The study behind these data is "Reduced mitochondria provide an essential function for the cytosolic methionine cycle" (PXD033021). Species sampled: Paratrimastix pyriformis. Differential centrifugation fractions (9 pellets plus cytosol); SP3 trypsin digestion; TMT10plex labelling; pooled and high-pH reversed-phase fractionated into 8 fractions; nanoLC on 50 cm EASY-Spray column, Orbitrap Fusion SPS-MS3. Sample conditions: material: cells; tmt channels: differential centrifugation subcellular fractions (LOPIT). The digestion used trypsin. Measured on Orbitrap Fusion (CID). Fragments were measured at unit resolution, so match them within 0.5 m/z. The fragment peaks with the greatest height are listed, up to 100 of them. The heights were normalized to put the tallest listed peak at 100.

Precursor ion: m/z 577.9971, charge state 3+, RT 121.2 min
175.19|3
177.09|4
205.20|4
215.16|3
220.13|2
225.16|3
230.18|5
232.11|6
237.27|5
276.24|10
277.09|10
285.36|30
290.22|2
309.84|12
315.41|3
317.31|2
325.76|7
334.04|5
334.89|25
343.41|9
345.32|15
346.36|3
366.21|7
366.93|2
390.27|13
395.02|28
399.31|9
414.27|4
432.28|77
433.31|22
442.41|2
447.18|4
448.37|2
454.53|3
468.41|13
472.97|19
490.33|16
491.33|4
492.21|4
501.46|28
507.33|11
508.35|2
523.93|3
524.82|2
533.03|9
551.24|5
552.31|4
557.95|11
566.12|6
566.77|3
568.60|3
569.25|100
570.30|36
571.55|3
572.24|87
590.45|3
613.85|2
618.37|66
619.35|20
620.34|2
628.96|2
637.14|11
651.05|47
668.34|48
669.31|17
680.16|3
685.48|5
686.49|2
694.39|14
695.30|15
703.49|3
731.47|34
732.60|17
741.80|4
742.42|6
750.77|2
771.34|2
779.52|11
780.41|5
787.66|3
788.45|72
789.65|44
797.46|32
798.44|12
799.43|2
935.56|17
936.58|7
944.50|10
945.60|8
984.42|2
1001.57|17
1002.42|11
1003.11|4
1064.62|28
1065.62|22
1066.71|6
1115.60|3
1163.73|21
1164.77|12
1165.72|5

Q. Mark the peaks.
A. 175.19 y1; 215.16 y2-NH3; 232.11 y2; 285.36 y5++; 334.89 y6++; 345.32 y3; 390.27 y7-H2O++; 399.31 y7++; 414.27 y4-H2O; 432.28 y4; 433.31 y4 M+1; 468.41 b6++; 472.97 y8++; 490.33 b2; 491.33 b2 M+1; 501.46 y9++; 533.03 b7++; 557.95 y10++; 569.25 y5; 570.30 y5 M+1; 572.24 prec-H2O+++; 590.45 a3; 618.37 b3; 619.35 b3 M+1; 651.05 b9++; 668.34 y6; 669.31 y6 M+1; 694.39 b10++; 695.30 y12++; 703.49 a4; 731.47 b4; 732.60 b4 M+1; 779.52 b12++; 788.45 b5; 797.46 y7; 798.44 y7 M+1; 935.56 b6; 936.58 b6 M+1; 944.50 y8; 1001.57 y9; 1002.42 y9 M+1; 1064.62 b7; 1065.62 b7 M+1; 1163.73 b8; 1164.77 b8 M+1

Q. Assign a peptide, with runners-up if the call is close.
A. {"[TMT6plex]-LFQIGFEVHSLGR": "very high"}

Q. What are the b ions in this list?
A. b2, b3, b4, b5, b6, b7, b8, b9, b10 and b12.

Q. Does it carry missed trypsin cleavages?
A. The peptide contains none.

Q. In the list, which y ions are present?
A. y1, y2, y3, y4, y5, y6, y7, y8, y9, y10 and y12.